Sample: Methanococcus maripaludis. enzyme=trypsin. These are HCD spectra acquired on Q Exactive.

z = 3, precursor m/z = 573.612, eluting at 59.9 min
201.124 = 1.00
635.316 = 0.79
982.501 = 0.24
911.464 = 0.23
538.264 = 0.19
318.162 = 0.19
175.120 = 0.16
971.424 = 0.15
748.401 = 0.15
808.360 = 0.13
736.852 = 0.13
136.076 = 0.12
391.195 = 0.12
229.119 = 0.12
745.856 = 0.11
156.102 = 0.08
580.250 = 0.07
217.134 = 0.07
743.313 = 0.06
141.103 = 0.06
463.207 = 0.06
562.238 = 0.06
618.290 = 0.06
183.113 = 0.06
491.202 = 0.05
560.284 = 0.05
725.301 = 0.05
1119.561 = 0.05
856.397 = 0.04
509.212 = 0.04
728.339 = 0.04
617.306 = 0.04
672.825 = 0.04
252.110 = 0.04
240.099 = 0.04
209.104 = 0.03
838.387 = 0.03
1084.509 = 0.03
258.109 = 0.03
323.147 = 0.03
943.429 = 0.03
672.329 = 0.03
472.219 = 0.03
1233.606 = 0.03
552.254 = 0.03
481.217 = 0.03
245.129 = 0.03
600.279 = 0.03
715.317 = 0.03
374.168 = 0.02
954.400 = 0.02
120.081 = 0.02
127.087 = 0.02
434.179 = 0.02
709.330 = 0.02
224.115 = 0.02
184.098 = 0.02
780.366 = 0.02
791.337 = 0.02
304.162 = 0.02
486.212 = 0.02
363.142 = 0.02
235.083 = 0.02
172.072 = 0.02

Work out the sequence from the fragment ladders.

From precursor m/z 573.612 and charge 3+, the neutral mass comes to 1717.814 Da.

Take water plus a proton (19.018) as the start and read the y series from the C-terminus:
y1 175.120: +156.102 = R
y2 304.162: +129.042 = E
y3 391.195: +87.033 = S
y4 538.264: +147.069 = F
y5 635.316: +97.052 = P
y6 748.401: +113.085 = L/I
y7 911.464: +163.063 = Y
y8 982.501: +71.037 = A
y9 1119.561: +137.060 = H
y10 1233.606: +114.045 = N
MH+ minus the last y ion: 485.22 = unidentified residues

For the b series, read from the N-terminus and start from a proton (1.007):
b2 229.119: +228.112 = perhaps D + L/I, or E + V, or M + P (order unknown)
b(n) 808.360: +579.241 = unidentified residues
b(n) 971.424: +163.064 = Y
b(n) 1084.509: +113.085 = L/I

Across the two ladders, b 229.119 to the complement of y 1233.606: 257.10 = perhaps A + W, or E + Q (order unknown)

Combined: <228.112><257.10>NHAYLPFSER. These steps give only the mass of each gap. Any L could be I.

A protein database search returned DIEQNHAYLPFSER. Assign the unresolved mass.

DI accounts for the 228.112 gap (calc. 228.111).
EQ accounts for the 257.10 gap (calc. 257.101).
Calculated mass 1717.806 Da; observed 1717.814 Da.

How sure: very high
Assignments:
120.081 immonium F
136.076 immonium Y
175.120 y1
201.124 a2
209.104 internal HA
217.134 internal PF-CO
224.115 internal NH-CO
229.119 b2
240.099 internal EQ-H2O
245.129 internal PF
252.110 internal NH
258.109 internal EQ
304.162 y2
318.162 y5++
323.147 internal NHA
374.168 y3-NH3
391.195 y3
486.212 internal NHAY
509.212 internal EQNH
538.264 y4
560.284 y9++
617.306 y10++
618.290 y5-NH3
635.316 y5
672.329 y11-H2O++
672.825 y11-NH3++
736.852 y12-H2O++
745.856 y12++
748.401 y6
780.366 a7
791.337 b7-NH3
808.360 b7
911.464 y7
943.429 a8
954.400 b8-NH3
971.424 b8
982.501 y8
1084.509 b9
1119.561 y9
1233.606 y10